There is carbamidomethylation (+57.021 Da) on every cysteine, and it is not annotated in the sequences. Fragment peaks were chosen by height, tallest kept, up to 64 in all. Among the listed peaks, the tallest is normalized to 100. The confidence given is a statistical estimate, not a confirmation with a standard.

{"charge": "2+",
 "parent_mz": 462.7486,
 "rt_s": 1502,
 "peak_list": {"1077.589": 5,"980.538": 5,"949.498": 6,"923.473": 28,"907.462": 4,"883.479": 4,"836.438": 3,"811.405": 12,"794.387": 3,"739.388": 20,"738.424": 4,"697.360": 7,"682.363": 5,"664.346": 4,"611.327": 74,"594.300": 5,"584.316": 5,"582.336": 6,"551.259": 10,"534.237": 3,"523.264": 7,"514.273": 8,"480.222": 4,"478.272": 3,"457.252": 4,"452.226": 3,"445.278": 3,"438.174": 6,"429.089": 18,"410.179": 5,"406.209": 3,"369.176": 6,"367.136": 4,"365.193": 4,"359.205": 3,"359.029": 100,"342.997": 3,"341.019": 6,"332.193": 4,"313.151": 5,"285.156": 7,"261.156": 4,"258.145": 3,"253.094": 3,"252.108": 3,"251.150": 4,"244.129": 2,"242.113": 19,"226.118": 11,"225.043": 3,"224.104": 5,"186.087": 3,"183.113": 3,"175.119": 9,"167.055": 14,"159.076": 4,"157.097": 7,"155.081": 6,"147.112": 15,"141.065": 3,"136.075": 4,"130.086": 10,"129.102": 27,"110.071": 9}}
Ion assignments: 147.112: y1 | 332.193: y3 | 445.278: y4 | 582.336: y5 | 697.360: y6 | 811.405: y7 | 406.209: y7^2 | 480.222: b4 | 129.102: y1-H2O | 130.086: y1-NH3 | 258.145: y2-NH3 | 794.387: y7-NH3 | 452.226: a4 | 110.071: Imm-H
Putative peptide: INDHLGQK (90%)
Mods: none
Molecular formula: C39H65N13O13
Precursor error: +0.2 ppm
Share of listed intensity explained: 18%
Residues the ladder does not order: G6-Q7

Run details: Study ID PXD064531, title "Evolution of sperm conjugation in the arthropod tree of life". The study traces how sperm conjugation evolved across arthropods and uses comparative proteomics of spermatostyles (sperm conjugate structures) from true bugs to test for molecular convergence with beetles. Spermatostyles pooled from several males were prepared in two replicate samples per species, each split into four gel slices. Conditions of this sample: organism: Cuerna striata; material: spermatostyles (pooled from several males); extract: SDS-PAGE gel slice, in-gel tryptic digest; fraction: gel slice 3. Cleavage enzyme: trypsin. Instrument = Orbitrap Fusion Lumos.